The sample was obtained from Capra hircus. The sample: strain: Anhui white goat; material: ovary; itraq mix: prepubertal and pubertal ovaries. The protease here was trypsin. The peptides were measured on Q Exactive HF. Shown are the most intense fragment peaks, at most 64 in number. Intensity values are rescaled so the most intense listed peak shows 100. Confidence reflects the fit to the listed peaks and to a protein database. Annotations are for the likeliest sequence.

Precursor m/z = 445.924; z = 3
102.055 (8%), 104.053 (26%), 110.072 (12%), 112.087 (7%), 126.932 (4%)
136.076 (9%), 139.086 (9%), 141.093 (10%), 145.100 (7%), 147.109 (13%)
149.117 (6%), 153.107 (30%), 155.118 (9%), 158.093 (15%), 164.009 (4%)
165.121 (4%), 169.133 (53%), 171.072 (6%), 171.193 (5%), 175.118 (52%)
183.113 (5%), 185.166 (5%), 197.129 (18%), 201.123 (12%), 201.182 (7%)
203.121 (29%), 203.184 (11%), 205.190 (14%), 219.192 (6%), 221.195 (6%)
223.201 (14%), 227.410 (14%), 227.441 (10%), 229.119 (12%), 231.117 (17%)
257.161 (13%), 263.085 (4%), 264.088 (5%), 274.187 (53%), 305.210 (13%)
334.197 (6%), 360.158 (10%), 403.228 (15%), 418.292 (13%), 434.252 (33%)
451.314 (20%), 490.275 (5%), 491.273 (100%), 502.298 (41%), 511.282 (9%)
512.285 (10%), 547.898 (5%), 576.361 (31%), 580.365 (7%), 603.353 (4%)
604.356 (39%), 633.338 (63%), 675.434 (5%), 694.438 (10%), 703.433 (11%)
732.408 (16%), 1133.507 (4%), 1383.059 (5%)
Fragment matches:
y1: 175.118
y2: 274.187
y3: 403.228
y4: 502.298
y5: 633.338
y6: 732.408
b1: 434.252
b2: 491.273
b3: 604.356
b4: 703.433
y1-NH3: 158.093
y2-NH3: 257.161
a3: 576.361
a4: 675.434
internal VE-CO: 201.123
internal VM-CO: 203.121
internal VE: 229.119
internal VM: 231.117
internal MVE: 360.158
immonium E: 102.055
immonium M: 104.053
immonium R-NH3: 112.087
tag ion: 305.210
Best hit: (+304.21)-EGLVMVEVR
Estimated probability: 99%
Theoretical neutral mass: 1334.7535 Da
Matched intensity: 61%
Cleavages seen: 8 of 8
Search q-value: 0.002
Protein: Staphylococcal nuclease domain-containing protein (SND1, A0A452FU71)
Residues: 858-866
Neutral mass: 1334.750 Da
Residues the ladder does not order: none